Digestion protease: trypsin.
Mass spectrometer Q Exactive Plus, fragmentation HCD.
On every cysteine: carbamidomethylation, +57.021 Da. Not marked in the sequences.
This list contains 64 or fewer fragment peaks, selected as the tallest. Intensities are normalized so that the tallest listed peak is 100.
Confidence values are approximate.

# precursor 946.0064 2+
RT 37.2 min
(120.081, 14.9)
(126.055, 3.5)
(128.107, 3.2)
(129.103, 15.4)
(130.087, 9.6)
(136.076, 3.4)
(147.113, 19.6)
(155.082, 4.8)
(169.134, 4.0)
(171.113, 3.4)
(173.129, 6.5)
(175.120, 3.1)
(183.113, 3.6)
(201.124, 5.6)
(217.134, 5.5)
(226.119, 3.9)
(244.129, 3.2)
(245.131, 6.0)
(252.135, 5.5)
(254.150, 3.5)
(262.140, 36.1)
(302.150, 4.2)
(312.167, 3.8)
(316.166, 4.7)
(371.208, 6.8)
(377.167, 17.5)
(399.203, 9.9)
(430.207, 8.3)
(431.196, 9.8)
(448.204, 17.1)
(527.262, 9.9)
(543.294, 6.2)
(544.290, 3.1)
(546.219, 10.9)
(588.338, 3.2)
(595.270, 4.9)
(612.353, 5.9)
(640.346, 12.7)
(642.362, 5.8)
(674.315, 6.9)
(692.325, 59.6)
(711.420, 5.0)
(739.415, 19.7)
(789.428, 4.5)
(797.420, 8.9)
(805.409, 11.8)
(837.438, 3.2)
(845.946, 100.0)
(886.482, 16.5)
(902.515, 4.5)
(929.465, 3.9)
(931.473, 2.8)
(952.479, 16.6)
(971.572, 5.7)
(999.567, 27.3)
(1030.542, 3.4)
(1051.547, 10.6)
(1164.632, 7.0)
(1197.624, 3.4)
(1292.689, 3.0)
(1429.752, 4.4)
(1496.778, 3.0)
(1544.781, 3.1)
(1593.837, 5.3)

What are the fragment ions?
[(147.113, "y1"), (262.140, "y2"), (377.167, "y3"), (448.204, "y4"), (595.270, "y5"), (692.325, "y6"), (805.409, "y7"), (952.479, "y8"), (1051.547, "y9"), (1164.632, "y10"), (1292.689, "y11"), (1496.778, "y13"), (1593.837, "y14"), (797.420, "y14²⁺"), (845.946, "y15²⁺"), (201.124, "b2"), (129.103, "y1-H2O"), (130.087, "y1-NH3"), (244.129, "y2-H2O"), (674.315, "y6-H2O"), (837.438, "y15-NH3²⁺"), (183.113, "b2-H2O"), (173.129, "a2"), (155.082, "PG internal"), (217.134, "PF-CO internal"), (245.131, "PF internal"), (252.135, "PPG internal"), (302.150, "PGF internal"), (316.166, "PFA internal"), (399.203, "PPGF internal"), (430.207, "PGFQ internal"), (431.196, "PFAD internal"), (527.262, "PPGFQ internal"), (543.294, "PGFQL internal"), (546.219, "PFADD internal"), (640.346, "PPGFQL internal"), (642.362, "PGFQLV internal"), (120.081, "immonium F")]

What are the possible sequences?
VTPPGFQLVFLPFADDK, near certain, 99%